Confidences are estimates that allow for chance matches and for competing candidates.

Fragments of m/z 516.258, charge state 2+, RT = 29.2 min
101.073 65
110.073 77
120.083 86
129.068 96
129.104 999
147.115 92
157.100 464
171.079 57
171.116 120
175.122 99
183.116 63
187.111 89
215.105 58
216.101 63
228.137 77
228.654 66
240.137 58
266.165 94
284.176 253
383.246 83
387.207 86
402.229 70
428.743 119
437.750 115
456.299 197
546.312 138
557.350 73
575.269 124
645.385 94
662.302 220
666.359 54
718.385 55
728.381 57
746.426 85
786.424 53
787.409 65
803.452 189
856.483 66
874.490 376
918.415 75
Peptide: LGAQSGMPDR
Confidence: fairly high
Modified residues: none | Monoisotopic mass: 1030.4866 Da | Cleavages seen: 6 of 9 | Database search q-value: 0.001 | Source protein: Ribokinase (rbsK, A0A1D2K6W5) | Position in protein: 275-284 | Taxon: Brochothrix thermosphacta | Measured neutral mass: 1030.501 Da
Fragment annotation: y6 662.302, y5 575.269, b2 171.116, y1 175.122, y3 387.207, y9 918.415, immonium Q 101.073
Likely also present: GVAGTVYVHK, 2+, precursor 515.80. Ions: y1 147.115, b2 157.100, b3 228.137, y2 284.176, y3 383.246, y4 546.312, y5 645.385, y6 746.426, y7 803.452, y8 874.490

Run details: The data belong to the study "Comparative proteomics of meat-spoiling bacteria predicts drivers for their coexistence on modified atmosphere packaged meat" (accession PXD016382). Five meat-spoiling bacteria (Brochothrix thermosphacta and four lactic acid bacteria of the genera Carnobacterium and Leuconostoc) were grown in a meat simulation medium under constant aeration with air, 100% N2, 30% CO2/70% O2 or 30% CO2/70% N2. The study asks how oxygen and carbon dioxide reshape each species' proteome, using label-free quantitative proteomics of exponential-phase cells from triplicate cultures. Sample conditions: material: bacterial cells; medium: meat simulation medium; time: exponential growth phase. Protease for the digest: trypsin. Tandem mass spectra were obtained on Q Exactive HF-X by means of HCD fragmentation.